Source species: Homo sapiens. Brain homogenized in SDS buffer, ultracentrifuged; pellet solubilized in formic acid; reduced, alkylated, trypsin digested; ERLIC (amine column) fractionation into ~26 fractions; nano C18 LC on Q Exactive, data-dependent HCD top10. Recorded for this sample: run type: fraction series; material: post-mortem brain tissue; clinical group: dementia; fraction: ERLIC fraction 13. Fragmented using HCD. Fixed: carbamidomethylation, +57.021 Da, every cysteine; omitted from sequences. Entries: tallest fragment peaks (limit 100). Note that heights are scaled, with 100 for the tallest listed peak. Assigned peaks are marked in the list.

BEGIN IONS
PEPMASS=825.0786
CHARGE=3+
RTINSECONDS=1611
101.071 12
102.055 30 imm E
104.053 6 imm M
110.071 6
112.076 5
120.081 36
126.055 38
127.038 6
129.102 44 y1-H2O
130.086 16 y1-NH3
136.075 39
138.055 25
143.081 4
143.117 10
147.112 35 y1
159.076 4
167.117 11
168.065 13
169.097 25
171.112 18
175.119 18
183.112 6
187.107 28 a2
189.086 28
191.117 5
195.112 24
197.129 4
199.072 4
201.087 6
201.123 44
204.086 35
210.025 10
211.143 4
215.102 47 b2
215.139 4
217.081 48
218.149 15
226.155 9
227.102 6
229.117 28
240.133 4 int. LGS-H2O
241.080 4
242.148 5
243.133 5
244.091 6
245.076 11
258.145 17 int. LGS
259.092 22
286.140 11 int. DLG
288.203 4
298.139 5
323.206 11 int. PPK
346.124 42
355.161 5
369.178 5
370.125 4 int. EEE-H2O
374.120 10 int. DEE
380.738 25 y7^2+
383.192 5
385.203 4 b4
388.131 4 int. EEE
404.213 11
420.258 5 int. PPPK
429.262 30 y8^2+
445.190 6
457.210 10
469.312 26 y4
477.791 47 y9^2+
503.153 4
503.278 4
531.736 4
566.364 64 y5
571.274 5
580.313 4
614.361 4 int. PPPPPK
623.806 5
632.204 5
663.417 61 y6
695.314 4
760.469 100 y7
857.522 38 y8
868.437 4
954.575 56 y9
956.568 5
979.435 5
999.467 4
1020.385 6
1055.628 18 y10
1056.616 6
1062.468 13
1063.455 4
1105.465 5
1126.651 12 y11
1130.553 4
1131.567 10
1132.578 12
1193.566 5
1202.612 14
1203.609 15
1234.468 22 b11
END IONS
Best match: VDLGSMDEEEEIATPPPPPPPKK
Estimated probability: 99%
Other candidates: -
Modifications: none; Formula: C109H173N25O38S; Calculated mass: 2472.2094 Da; Precursor error: +1.8 ppm; Share of listed intensity explained: 48%; Bonds covered: 12 of 22; Protein match: Stress-induced-phosphoprotein 1 (STIP1, P31948); Residues: 185-207; Organism: Homo sapiens